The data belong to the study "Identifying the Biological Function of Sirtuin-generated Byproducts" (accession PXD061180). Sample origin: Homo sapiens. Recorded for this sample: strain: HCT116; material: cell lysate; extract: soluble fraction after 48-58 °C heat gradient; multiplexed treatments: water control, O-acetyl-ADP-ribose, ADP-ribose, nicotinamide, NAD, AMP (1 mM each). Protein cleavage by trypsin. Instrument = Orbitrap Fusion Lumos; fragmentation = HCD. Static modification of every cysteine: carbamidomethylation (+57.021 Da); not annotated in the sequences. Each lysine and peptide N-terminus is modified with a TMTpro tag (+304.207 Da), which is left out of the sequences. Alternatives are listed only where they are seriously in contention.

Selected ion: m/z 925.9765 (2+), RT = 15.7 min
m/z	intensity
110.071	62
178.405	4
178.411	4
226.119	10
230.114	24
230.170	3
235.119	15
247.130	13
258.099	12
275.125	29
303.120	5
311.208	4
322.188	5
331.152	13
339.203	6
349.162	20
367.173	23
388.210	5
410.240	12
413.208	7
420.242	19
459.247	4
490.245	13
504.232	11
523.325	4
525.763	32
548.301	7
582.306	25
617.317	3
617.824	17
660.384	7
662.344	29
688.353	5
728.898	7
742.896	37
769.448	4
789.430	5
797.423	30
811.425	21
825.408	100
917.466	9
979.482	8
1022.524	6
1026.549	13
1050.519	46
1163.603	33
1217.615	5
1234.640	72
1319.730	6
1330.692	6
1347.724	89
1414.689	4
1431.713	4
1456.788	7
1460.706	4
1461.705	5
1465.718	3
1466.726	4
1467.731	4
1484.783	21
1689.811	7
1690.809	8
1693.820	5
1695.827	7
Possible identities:
  DQNYPGAIAIHHPN (prob. 99%)
Modifications: only the fixed ones
Molecular formula: C76[13C]7H124N22[15N]2O24
Theoretical neutral mass: 1849.9396 Da
Explained intensity: 77%
Neutral mass: 1849.938 Da
Order not fixed by the main ion series: P5-G6, P13-N14
Assignments:
230.11  y2+
367.17  y3+
504.23  y4+
617.32  y5+
688.35  y6+
1026.55  y10+
1431.71  y13+
420.24  b1+
548.30  b2+
662.34  b3+
825.41  b4+
979.48  b6+
1050.52  b7+
1163.60  b8+
1234.64  b9+
1347.72  b10+
1484.78  b11+
742.90  b11++
811.43  b12++
349.16  y3-H2O+
1414.69  y13-NH3+
1217.62  b9-NH3+
1330.69  b10-NH3+
1022.52  a7+
1319.73  a10+
1456.79  a11+
917.47  parent-NH3++
226.12  internal-PGA
235.12  internal-HP
247.13  internal-HH-CO
275.13  internal-HH
322.19  internal-AIH
339.20  internal-PGAI
388.21  internal-IHH
410.24  internal-PGAIA
459.25  internal-AIHH
523.33  internal-PGAIAI
110.07  immonium H